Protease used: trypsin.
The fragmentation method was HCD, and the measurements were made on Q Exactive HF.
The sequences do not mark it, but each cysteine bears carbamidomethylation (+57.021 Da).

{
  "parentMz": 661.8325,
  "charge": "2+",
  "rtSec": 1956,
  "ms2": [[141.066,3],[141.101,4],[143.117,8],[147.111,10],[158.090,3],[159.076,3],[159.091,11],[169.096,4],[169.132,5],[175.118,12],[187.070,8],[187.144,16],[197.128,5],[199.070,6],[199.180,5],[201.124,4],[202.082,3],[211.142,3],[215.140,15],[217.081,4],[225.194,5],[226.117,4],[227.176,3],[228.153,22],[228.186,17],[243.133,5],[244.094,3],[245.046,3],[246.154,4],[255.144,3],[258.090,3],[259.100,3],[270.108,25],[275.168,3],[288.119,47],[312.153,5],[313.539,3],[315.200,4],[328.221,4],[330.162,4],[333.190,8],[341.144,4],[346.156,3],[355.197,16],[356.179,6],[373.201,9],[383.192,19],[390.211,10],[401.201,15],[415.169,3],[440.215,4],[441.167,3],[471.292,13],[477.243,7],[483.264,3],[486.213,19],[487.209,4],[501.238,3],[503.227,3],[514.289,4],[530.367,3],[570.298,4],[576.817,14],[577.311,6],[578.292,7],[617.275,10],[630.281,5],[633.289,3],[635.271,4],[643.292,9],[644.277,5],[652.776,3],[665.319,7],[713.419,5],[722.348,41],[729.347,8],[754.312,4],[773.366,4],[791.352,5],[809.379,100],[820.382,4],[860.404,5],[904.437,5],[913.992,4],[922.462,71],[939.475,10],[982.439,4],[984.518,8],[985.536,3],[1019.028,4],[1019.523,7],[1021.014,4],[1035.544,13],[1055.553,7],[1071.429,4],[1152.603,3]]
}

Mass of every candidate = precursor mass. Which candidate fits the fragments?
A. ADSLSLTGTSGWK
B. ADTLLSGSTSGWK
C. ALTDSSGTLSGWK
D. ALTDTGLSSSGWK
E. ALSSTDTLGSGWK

Option B.

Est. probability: 99%
Fragment ions:
ion	m/z
y8	809.379
y9	922.462
b3	288.119
y7	722.348
b3-H2O	270.108
b4-H2O	383.192
internal-TL-CO	187.144
internal-TL	215.140
b4	401.201
y10	1035.544
imm. W	159.091
y1	147.111
y3	390.211
y2	333.190
b2	187.070
y6	665.319
y4	477.243
y5	578.292
internal-DT-H2O	199.070
internal-DTL-H2O	312.153
internal-TL-H2O	197.128
y9-H2O	904.437
internal-LL-CO	199.180
y8-H2O	791.352
b5	514.289
internal-DT	217.081
internal-LS	201.124
internal-TLL	328.221
internal-DTL	330.162
a2	159.076
internal-LL	227.176